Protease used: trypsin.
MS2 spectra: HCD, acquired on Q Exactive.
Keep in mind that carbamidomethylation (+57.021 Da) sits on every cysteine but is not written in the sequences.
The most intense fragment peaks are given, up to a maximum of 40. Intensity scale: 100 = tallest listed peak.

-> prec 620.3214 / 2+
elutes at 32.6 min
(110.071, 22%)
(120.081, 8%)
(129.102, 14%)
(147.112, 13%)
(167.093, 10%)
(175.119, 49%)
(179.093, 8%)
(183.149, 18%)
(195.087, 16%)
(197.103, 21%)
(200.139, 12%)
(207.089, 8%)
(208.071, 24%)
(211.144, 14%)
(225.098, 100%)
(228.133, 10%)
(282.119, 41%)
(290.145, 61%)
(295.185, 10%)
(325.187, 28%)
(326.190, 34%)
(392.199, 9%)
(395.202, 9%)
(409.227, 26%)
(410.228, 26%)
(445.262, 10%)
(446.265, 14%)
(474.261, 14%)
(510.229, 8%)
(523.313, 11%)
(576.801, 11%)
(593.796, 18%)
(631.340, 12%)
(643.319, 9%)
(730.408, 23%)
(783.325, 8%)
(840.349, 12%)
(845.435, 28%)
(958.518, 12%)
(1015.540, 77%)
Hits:
#1 SHGIDVILDDR [99%]
Mods: none
Intensity explained: 62%
Backbone bonds with an ion: 8 of 10
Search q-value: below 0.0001
Measured neutral mass: 1238.628 Da
Residues the ladder does not order: I7-D9
Ion assignments:
110.071 H immonium
167.093 int. HG-CO
175.119 y1
195.087 int. HG
197.103 a2
207.089 b2-H2O
225.098 b2
282.119 b3
290.145 y2
395.202 b4
409.227 b8-H2O^2
510.229 b5
576.801 y10^2
631.340 y5
730.408 y6
845.435 y7
958.518 y8
1015.540 y9